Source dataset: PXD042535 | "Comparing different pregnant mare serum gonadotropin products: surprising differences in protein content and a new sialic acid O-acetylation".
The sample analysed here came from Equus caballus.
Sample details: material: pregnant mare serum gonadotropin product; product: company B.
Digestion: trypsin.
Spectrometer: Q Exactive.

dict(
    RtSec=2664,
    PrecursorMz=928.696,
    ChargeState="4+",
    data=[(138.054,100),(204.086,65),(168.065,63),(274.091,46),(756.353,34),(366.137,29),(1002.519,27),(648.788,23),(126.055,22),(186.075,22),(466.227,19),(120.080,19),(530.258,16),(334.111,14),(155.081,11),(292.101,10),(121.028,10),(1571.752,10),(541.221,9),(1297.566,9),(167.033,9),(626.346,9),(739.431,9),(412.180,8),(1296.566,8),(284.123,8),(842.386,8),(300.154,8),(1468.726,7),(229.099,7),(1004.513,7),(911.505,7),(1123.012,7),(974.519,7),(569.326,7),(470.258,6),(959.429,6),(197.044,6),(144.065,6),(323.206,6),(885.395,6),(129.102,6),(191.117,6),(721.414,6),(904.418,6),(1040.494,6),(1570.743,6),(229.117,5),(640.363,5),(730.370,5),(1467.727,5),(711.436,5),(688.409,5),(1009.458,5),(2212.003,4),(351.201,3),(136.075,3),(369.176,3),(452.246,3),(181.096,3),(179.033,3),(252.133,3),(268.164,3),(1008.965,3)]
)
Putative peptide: FASIRLPGC(+57.02)PPGVDPMVSFPVALSC(+57.02)H(+57.02)C(+57.02)GPC(+57.02)QIK
P(correct): 35%
Not ruled out: none of these (prob. 65%)
Measured neutral mass: 3710.755 Da
Explained peaks: 842.386 is y14^2+; 959.429 is y16^2+; 1008.965 is y17^2+; 1123.012 is y19^2+; 688.409 is b6; 1002.519 is b9; 1467.727 is b14; 129.102 is y1-H2O; 191.117 is a2; 974.519 is a9; 120.080 is Imm-F; 1009.458 is y17^2+ iso1; 1468.726 is b14 iso1